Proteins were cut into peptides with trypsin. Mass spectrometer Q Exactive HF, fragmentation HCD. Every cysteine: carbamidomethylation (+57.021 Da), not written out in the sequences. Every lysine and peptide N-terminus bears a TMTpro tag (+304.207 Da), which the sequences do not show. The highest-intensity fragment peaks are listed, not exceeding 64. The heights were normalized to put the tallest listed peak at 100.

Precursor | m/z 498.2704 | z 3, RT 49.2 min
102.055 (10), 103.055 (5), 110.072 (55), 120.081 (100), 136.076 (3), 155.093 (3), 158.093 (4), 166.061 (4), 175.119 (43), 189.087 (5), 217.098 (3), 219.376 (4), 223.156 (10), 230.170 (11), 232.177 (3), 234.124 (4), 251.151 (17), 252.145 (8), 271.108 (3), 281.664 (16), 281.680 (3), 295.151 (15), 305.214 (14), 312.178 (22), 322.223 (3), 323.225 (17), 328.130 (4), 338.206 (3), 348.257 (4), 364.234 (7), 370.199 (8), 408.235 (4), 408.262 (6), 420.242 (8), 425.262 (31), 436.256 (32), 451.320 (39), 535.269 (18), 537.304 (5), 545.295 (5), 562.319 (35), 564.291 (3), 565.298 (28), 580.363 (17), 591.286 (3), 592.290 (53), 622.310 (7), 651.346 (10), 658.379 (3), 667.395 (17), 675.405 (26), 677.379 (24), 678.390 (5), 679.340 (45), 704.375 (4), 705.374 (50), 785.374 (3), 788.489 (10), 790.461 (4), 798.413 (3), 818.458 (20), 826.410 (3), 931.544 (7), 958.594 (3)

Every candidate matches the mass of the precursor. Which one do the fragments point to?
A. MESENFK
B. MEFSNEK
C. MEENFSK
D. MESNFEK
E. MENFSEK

Answer: E (MENFSEK).

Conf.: almost certain, 98%
Fragment ions: {"451.320": "y1", "580.363": "y2", "667.395": "y3", "436.256": "b1", "565.298": "b2", "679.340": "b3", "826.410": "b4", "281.680": "y2-H2O++", "408.262": "a1", "537.304": "a2", "651.346": "a3", "798.413": "a4", "102.055": "imm E", "120.081": "imm F", "305.214": "tag ion"}